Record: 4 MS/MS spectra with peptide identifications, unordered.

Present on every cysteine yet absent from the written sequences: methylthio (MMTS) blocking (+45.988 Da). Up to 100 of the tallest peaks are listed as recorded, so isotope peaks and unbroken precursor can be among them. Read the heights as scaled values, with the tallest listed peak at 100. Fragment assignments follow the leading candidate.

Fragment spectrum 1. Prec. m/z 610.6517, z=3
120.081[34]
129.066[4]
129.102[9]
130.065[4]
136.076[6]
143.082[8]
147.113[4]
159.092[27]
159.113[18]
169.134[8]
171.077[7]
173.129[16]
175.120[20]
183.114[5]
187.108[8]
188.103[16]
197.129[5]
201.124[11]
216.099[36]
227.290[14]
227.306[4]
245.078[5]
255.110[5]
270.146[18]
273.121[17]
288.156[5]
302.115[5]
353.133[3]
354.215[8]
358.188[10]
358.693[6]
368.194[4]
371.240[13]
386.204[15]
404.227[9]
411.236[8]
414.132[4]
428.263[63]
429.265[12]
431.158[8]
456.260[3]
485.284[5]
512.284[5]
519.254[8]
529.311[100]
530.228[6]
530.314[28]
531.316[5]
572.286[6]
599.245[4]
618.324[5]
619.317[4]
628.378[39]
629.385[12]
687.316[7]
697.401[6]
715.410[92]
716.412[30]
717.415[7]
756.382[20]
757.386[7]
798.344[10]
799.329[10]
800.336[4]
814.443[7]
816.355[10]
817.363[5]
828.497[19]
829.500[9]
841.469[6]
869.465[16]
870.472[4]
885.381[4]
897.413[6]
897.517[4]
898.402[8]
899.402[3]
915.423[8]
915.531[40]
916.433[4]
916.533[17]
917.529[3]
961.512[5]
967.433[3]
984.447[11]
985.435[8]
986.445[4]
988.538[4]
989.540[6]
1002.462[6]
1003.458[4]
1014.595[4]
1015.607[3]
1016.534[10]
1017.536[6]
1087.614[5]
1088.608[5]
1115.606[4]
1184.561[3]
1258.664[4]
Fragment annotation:
* 175.120 = y1+ +R
* 371.240 = y3+ +PV
* 428.263 = y4+ +G
* 529.311 = y5+ +T
* 628.378 = y6+ +V
* 715.410 = y7+ +S
* 828.497 = y8+ +I
* 915.531 = y9+ +S
* 1014.595 = y10+ +V
* 1258.664 = y12+ +DE
* 216.099 = b2+ +NT
* 273.121 = b3+ +G
* 386.204 = b4+ +I
* 572.286 = b5+ +W
* 687.316 = b6+ +D
* 816.355 = b7+ +E
* 915.423 = b8+ +V
* 1002.462 = b9+ +S
* 354.215 = y3-NH3+
* 411.236 = y4-NH3+
* 512.284 = y5-NH3+
* 697.401 = y7-H2O+
* 897.517 = y9-H2O+
* 255.110 = b3-H2O+
* 368.194 = b4-H2O+
* 798.344 = b7-H2O+
* 799.329 = b7-NH3+
* 897.413 = b8-H2O+
* 898.402 = b8-NH3+
* 984.447 = b9-H2O+
* 985.435 = b9-NH3+
* 1184.561 = b11-H2O+
* 188.103 = a2+
* 159.113 = int(VS-CO)
* 169.134 = int(PV-CO)
* 173.129 = int(SI-CO)
* 183.114 = int(SI-H2O)
* 187.108 = int(VS)
* 197.129 = int(PV)
* 201.124 = int(SI)
* 245.078 = int(DE)
* 270.146 = int(SIS-H2O)
* 288.156 = int(SIS)
* 302.115 = int(WD)
* 431.158 = int(WDE)
* 530.228 = int(WDEV)
* 159.092 = imm W
* 429.265 = y4+ isotope
* 530.314 = y5+ isotope
* 531.316 = y5+ 2nd isotope
* 629.385 = y6+ isotope
* 716.412 = y7+ isotope
* 717.415 = y7+ 2nd isotope
* 800.336 = b7-NH3+ isotope
* 817.363 = b7+ isotope
* 829.500 = y8+ isotope
* 899.402 = b8-NH3+ isotope
* 916.433 = b8+ isotope
* 916.533 = y9+ isotope
* 917.529 = y9+ 2nd isotope
* 986.445 = b9-NH3+ isotope
* 1003.458 = b9+ isotope
* 1015.607 = y10+ isotope
Peptide call: NTGIWDEVSISVTGPVR
Match confidence: 99%
Modified residues: none | Formula: C80H128N22O27 | Bonds covered: 14 of 16 | Neutral mass: 1828.933 Da

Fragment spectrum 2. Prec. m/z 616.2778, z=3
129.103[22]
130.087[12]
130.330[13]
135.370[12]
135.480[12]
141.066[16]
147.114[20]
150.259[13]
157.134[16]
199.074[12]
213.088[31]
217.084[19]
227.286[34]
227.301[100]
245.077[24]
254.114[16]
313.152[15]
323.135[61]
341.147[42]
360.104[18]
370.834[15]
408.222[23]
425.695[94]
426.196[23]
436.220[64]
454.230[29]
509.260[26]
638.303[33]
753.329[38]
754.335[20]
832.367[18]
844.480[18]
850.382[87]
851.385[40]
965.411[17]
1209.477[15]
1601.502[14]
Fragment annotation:
* 147.114 = y1+ +K
* 509.260 = y5+
* 638.303 = y6+ +E
* 753.329 = y7+ +D
* 850.382 = y8+ +P
* 425.695 = y8++
* 965.411 = y9+ +D
* 1209.477 = y11+ +DE
* 254.114 = b3+ +(pyro)-QAA
* 341.147 = b4+ +S
* 454.230 = b5+ +L
* 129.103 = y1-H2O+
* 130.087 = y1-NH3+
* 832.367 = y8-H2O+
* 323.135 = b4-H2O+
* 436.220 = b5-H2O+
* 313.152 = a4+
* 213.088 = int(DP)
* 217.084 = int(DE-CO)
* 245.077 = int(DE)
* 360.104 = int(DED)
* 426.196 = y8++ isotope
* 754.335 = y7+ isotope
* 851.385 = y8+ isotope
Peptide call: (pyro)-QAASLLADEDPDETSSSK
Match confidence: 99%
Modified residues: cyclisation to pyroglutamate on the N-terminus | Formula: C75H119N19O35 | Bonds covered: 10 of 17 | Neutral mass: 1845.812 Da

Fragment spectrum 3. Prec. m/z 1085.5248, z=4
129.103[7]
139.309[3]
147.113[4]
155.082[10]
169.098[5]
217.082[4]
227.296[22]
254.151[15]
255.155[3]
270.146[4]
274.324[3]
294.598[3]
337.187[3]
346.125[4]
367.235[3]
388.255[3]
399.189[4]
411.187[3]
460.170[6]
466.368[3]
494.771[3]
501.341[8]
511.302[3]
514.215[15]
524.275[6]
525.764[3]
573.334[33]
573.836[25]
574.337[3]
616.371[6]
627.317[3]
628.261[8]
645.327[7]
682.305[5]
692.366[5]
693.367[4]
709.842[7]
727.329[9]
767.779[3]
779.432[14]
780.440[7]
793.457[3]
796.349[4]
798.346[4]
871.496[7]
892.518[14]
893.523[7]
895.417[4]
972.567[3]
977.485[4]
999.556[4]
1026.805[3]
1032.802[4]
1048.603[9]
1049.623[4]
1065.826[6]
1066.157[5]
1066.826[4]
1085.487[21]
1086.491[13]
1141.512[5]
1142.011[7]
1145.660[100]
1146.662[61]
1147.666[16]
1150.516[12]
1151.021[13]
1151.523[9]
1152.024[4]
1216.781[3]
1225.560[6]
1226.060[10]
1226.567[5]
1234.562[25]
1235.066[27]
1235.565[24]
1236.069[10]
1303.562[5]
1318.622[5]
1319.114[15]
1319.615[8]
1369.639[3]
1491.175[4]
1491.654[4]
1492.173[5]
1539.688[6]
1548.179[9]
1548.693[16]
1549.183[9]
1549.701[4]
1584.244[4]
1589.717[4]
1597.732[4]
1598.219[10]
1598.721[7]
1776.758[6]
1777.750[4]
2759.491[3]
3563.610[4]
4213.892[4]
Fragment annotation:
* 147.113 = y1+ +K
* 388.255 = y3+ +LQ
* 501.341 = y4+ +L
* 616.371 = y5+ +D
* 779.432 = y6+ +Y
* 892.518 = y7+ +L
* 1048.603 = y9+ +GV
* 1145.660 = y10+ +P
* 573.334 = y10++
* 217.082 = b2+ +ES
* 346.125 = b3+ +E
* 1303.562 = b11+
* 1776.758 = b15+
* 1150.516 = b20++
* 1234.562 = b22++ +PA
* 1318.622 = b24++ +PA
* 1491.175 = b27++ +TED
* 1548.179 = b28++ +N
* 1597.732 = b29++ +V
* 129.103 = y1-H2O+
* 1141.512 = b20-H2O++
* 1225.560 = b22-H2O++
* 1226.060 = b22-NH3++
* 1539.688 = b28-NH3++
* 155.082 = int(PG)
* 169.098 = int(PA)
* 254.151 = int(VPG)
* 270.146 = int(PAT)
* 337.187 = int(PAPA)
* 367.235 = int(PGVL)
* 399.189 = int(PATE)
* 411.187 = int(PPSE)
* 460.170 = int(TEDN)
* 514.215 = int(PATED)
* 524.275 = int(PPSEL)
* 628.261 = int(PATEDN)
* 645.327 = int(PGVLYD)
* 255.155 = int(VPG) isotope
* 573.836 = y10++ isotope
* 574.337 = y10++ 2nd isotope
* 780.440 = y6+ isotope
* 893.523 = y7+ isotope
* 1142.011 = b20-H2O++ isotope
* 1146.662 = y10+ isotope
* 1147.666 = y10+ 2nd isotope
* 1151.021 = b20++ isotope
* 1151.523 = b20++ 2nd isotope
* 1152.024 = b20++ 3rd isotope
* 1226.567 = b22-NH3++ isotope
* 1235.066 = b22++ isotope
* 1235.565 = b22++ 2nd isotope
* 1236.069 = b22++ 3rd isotope
* 1548.693 = b28++ isotope
* 1549.183 = b28++ 2nd isotope
* 1777.750 = b15+ isotope
Peptide call: ESESPNTWKEDSEEKPPSELPAPATEDNVPGVLYDLLQK
Match confidence: 90%
Modified residues: none | Formula: C190H292N46O70 | Bonds covered: 17 of 38 | Neutral mass: 4338.070 Da

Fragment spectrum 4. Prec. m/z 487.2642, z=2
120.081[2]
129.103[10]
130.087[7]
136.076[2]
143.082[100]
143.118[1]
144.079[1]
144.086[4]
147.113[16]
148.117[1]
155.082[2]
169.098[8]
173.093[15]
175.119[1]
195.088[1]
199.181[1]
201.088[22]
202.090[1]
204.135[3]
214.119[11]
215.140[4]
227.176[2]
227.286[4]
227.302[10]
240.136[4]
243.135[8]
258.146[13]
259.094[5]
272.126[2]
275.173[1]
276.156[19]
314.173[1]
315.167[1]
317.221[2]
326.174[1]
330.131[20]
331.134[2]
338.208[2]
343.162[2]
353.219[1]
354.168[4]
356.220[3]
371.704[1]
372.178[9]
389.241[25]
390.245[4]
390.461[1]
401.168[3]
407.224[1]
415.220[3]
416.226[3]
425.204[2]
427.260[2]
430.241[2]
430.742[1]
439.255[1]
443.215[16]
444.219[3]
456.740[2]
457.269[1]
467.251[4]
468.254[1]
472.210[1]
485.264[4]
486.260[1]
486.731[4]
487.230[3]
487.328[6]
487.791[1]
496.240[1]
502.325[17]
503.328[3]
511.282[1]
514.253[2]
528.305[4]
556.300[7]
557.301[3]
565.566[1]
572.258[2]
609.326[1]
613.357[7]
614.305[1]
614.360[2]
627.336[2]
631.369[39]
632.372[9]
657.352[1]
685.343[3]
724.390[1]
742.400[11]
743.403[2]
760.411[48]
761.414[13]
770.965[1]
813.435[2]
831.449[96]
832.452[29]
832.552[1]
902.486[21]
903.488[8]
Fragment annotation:
* 147.113 = y1+ +K
* 276.156 = y2+ +E
* 389.241 = y3+ +L
* 502.325 = y4+ +L
* 631.369 = y5+ +E
* 760.411 = y6+ +E
* 831.449 = y7+ +A
* 902.486 = y8+ +A
* 143.082 = b2+ +AA
* 214.119 = b3+ +A
* 343.162 = b4+ +E
* 472.210 = b5+ +E
* 129.103 = y1-H2O+
* 130.087 = y1-NH3+
* 258.146 = y2-H2O+
* 613.357 = y5-H2O+
* 742.400 = y6-H2O+
* 371.704 = y6-H2O++
* 813.435 = y7-H2O+
* 407.224 = y7-H2O++
* 315.167 = a4+
* 173.093 = int(AE-CO)
* 199.181 = int(LL-CO)
* 201.088 = int(AE)
* 215.140 = int(EL-CO)
* 227.176 = int(LL)
* 243.135 = int(EL)
* 259.094 = int(EE)
* 272.126 = int(AAE)
* 330.131 = int(AEE)
* 338.208 = int(ELL-H2O)
* 354.168 = int(EEL-H2O)
* 356.220 = int(ELL)
* 372.178 = int(EEL)
* 401.168 = int(AAEE)
* 443.215 = int(AEEL)
* 485.264 = int(EELL)
* 144.086 = b2+ isotope
* 148.117 = y1+ isotope
* 202.090 = int(AE) isotope
* 331.134 = int(AEE) isotope
* 390.245 = y3+ isotope
* 444.219 = int(AEEL) isotope
* 503.328 = y4+ isotope
* 614.360 = y5-H2O+ isotope
* 632.372 = y5+ isotope
* 743.403 = y6-H2O+ isotope
* 761.414 = y6+ isotope
* 832.452 = y7+ isotope
* 903.488 = y8+ isotope
Peptide call: AAAEELLEK
Match confidence: 99%
Modified residues: none | Formula: C42H72N10O16 | Bonds covered: 8 of 8 | Neutral mass: 972.514 Da

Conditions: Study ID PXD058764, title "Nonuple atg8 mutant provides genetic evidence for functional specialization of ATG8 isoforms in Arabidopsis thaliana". Taxonomy: Arabidopsis thaliana. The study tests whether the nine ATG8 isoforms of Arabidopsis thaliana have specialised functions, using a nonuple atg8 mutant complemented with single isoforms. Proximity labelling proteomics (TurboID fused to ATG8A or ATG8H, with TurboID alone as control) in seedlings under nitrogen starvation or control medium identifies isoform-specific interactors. Conditions of this sample: strain: Col-0; material: seedlings, 7-day-old; extract: streptavidin pull-down of biotinylated proteins, on-bead trypsin digest. The protein sample was treated with trypsin for digestion. Setup: Orbitrap Exploris 480, HCD.